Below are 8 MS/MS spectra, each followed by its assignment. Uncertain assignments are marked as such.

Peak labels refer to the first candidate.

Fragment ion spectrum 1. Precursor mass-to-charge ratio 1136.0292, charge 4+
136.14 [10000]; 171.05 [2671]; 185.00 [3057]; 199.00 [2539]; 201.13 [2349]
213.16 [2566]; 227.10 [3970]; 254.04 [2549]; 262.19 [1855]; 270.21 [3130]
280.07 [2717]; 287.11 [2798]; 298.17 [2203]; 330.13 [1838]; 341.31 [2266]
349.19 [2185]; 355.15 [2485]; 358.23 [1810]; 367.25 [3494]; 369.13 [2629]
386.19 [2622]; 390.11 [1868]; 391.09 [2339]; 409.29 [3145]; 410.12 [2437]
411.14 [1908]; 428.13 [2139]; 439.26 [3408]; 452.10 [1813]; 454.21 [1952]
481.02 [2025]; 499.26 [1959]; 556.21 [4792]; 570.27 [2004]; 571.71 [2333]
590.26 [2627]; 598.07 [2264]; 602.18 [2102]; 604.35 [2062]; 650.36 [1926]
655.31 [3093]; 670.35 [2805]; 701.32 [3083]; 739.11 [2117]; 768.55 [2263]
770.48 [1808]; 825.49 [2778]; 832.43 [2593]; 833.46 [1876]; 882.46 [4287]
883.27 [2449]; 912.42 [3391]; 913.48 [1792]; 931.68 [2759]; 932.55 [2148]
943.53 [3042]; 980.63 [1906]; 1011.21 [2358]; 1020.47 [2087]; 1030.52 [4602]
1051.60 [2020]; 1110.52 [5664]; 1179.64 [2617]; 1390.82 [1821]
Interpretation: no reliable match
Measured neutral mass: 4540.088 Da

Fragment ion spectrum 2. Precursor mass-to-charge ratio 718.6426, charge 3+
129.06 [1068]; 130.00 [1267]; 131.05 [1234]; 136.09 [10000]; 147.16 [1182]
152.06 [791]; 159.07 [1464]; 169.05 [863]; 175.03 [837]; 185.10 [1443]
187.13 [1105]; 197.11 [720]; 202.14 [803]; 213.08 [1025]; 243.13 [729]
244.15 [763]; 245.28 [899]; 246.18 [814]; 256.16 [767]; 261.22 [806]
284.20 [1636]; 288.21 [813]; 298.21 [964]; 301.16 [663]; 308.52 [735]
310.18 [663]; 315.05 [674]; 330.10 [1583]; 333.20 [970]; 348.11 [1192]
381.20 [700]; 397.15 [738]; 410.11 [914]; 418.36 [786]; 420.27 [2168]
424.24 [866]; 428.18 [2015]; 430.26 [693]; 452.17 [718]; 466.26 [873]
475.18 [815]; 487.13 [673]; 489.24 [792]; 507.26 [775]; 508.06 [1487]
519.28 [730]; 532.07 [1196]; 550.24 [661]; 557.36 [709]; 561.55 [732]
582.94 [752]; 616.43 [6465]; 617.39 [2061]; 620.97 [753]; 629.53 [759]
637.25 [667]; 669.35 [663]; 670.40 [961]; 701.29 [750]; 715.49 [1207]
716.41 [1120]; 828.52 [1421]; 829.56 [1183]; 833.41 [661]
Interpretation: no peptide assigned
Measured neutral mass: 2152.906 Da

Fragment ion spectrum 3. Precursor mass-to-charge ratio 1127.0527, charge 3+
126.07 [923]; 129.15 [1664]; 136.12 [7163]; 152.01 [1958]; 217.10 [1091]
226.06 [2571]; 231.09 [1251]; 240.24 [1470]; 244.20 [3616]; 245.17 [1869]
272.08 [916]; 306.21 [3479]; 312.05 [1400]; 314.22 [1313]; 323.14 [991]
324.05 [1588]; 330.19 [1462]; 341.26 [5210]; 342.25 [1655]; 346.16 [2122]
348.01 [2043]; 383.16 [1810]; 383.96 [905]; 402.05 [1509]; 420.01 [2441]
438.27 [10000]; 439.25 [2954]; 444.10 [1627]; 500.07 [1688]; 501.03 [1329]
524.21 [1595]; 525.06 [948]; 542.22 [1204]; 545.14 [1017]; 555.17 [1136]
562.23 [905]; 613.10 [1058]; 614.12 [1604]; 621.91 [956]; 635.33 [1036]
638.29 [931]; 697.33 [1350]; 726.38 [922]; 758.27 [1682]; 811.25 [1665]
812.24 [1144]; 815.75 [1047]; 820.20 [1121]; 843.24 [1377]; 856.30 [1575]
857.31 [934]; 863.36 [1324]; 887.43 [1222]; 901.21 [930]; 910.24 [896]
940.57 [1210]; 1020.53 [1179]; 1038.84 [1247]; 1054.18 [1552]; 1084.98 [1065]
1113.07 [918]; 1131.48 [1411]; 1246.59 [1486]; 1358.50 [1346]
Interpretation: unknown
Measured neutral mass: 3378.136 Da

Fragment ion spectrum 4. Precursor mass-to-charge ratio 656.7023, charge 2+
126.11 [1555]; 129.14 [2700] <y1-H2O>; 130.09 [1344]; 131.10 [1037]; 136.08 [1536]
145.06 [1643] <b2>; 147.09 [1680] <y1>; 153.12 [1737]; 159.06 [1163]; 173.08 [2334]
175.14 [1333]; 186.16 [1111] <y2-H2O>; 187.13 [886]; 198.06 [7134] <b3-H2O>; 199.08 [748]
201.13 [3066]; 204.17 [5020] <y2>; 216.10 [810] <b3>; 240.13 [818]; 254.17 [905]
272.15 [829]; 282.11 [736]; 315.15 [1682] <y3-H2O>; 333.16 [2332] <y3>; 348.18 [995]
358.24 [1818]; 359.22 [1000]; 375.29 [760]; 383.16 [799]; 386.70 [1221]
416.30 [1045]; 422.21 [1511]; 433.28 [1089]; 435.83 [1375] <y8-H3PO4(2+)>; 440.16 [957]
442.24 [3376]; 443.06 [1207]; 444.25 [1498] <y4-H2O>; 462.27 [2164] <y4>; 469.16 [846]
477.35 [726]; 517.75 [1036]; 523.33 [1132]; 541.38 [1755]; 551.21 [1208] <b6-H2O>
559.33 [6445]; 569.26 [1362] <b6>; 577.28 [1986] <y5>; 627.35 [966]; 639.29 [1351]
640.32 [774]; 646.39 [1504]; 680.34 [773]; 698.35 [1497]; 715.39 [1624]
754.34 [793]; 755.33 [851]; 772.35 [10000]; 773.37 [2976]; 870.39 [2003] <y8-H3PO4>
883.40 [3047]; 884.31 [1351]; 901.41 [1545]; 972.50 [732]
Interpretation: GSAEGS(+79.97)S(+79.97)DEEGK
Match confidence: firm
Lower-ranked matches: none
Matched intensity: 32% | Backbone bonds with an ion: 8 of 11 | Measured neutral mass: 1311.390 Da | Order taken from the database: G1-S2, E4-S6

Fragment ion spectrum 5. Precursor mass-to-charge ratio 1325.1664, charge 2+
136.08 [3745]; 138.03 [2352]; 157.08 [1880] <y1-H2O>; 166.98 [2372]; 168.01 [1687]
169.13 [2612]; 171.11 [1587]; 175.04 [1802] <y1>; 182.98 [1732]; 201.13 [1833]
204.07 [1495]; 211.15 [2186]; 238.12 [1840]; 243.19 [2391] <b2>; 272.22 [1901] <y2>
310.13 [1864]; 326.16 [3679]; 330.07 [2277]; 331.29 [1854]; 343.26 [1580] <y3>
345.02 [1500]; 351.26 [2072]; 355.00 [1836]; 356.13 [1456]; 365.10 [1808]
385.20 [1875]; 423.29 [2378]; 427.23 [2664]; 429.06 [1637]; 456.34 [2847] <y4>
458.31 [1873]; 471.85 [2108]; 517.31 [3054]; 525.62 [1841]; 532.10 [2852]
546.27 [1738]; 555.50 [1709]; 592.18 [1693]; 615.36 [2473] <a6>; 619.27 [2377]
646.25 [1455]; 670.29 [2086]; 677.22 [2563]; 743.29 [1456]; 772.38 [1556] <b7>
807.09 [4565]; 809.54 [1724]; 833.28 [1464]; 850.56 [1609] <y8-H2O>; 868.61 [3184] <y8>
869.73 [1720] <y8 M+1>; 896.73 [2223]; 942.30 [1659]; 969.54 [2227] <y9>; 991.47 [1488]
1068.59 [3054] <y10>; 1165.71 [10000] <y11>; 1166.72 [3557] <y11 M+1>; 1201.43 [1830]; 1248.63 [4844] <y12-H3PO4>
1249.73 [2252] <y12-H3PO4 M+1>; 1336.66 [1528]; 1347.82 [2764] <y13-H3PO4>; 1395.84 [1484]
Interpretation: ELILSSEPS(+79.97)PAVT(+79.97)PVTPTTLIAPR
Match confidence: good
Lower-ranked matches: none
Matched intensity: 35% | Backbone bonds with an ion: 10 of 23 | Measured neutral mass: 2648.318 Da | Order taken from the database: E1-L2, I3-E7, P8-T13, P17-L20

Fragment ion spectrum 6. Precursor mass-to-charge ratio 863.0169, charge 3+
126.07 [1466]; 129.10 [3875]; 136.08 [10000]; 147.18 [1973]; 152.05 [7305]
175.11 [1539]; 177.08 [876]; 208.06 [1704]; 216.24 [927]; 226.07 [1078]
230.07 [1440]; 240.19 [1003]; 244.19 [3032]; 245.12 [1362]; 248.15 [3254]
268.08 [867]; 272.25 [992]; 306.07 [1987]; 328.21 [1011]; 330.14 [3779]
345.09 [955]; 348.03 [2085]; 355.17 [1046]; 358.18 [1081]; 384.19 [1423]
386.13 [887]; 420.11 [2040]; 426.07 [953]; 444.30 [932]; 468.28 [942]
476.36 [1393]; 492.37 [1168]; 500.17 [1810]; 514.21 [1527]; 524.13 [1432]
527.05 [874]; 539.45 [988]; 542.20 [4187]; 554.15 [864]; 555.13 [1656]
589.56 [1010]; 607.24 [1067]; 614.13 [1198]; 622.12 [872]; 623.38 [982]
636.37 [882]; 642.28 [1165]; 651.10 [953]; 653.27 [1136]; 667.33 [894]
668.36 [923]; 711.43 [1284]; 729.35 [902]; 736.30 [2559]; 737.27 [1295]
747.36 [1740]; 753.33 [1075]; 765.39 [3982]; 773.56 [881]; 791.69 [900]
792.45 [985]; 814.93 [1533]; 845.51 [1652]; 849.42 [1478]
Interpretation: unassigned
Measured neutral mass: 2586.029 Da

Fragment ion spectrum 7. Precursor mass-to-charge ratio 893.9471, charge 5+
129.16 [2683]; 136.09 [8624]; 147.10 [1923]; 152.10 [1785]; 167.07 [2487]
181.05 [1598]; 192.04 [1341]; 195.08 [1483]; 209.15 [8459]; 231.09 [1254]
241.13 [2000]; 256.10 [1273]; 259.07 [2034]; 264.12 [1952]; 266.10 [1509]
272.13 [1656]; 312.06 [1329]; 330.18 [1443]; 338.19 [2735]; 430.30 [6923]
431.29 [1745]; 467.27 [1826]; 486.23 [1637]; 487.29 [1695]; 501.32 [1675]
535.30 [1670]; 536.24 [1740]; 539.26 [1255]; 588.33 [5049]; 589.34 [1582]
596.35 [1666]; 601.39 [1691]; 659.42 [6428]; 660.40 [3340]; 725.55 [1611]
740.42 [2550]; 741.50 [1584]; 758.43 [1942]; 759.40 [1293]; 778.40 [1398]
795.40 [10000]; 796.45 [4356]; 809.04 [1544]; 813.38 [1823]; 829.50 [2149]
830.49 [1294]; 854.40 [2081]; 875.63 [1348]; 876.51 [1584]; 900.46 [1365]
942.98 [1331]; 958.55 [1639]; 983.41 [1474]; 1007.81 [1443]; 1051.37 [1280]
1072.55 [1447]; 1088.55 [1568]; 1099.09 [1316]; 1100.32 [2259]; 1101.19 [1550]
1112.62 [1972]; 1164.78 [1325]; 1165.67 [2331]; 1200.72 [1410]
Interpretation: no peptide assigned
Measured neutral mass: 4464.699 Da

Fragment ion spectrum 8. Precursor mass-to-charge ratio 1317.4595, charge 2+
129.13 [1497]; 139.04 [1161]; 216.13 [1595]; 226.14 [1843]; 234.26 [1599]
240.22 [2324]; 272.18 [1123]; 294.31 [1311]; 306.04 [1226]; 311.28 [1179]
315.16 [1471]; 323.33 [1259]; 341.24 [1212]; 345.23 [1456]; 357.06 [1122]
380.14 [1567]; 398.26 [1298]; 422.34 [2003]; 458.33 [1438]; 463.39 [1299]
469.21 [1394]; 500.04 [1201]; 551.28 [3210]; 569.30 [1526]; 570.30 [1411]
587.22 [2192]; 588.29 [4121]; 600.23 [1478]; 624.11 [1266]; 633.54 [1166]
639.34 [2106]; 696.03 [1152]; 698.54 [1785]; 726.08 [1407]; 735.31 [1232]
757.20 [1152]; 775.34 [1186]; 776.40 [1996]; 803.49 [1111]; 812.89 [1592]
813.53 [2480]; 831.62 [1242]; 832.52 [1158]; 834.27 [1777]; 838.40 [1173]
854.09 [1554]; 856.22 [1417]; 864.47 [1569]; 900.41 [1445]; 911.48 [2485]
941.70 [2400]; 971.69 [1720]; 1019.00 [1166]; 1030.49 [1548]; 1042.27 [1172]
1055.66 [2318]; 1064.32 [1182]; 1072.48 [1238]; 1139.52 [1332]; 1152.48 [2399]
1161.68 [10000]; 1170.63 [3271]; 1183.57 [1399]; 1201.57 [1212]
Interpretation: not identified
Measured neutral mass: 2632.904 Da

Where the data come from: Source species: Mus musculus. Instrument of acquisition: Orbitrap Fusion Lumos. Fragment m/z values are accurate only to about 0.5.